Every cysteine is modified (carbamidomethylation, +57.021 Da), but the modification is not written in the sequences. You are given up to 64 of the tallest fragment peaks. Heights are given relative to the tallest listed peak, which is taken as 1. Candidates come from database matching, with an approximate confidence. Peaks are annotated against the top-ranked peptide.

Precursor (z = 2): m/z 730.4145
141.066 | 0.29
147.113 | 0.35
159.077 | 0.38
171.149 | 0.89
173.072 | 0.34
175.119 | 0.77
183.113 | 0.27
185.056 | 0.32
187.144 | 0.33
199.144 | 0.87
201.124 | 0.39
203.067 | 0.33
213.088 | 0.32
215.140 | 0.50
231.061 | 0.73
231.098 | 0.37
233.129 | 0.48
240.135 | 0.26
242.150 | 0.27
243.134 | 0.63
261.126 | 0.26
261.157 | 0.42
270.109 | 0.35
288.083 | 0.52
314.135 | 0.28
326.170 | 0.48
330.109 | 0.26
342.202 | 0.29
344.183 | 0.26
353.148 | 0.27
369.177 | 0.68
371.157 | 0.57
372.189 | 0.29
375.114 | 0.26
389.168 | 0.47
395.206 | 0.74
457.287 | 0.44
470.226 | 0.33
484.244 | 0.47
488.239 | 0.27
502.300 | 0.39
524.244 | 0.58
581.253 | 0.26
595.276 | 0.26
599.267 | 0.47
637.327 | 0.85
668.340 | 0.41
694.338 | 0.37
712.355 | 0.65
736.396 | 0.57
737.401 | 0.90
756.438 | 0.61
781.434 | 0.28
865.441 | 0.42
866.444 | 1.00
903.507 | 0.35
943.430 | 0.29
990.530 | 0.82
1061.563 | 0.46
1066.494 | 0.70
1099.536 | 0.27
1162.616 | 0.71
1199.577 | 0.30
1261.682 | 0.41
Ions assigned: 147.113 y1, 457.287 y4, 756.438 y7, 903.507 y8, 990.530 y9, 1061.563 y10, 1162.616 y11, 1261.682 y12, 199.144 b2, 171.149 a2
Proposed sequence: VVVTASFGIEPGRK
P(correct): 0.99
Close rivals: -
Chemical formula: C66H110N18O19; Precursor mass error: -3.4 ppm; Intensity explained: 20%; Bonds covered: 8 of 13; From protein: Acyl-CoA synthetase short-chain family member 3, mitochondrial (Acss3, A0A0G2K047); Neutral mass: 1458.814 Da; Stretches of unproven order: G8-E10, P11-R13

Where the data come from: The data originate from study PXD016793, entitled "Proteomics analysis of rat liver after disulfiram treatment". The sample was prepared from Rattus norvegicus. The proteins underwent trypsin digestion. Acquisition details: instrument Q Exactive, fragmentation HCD.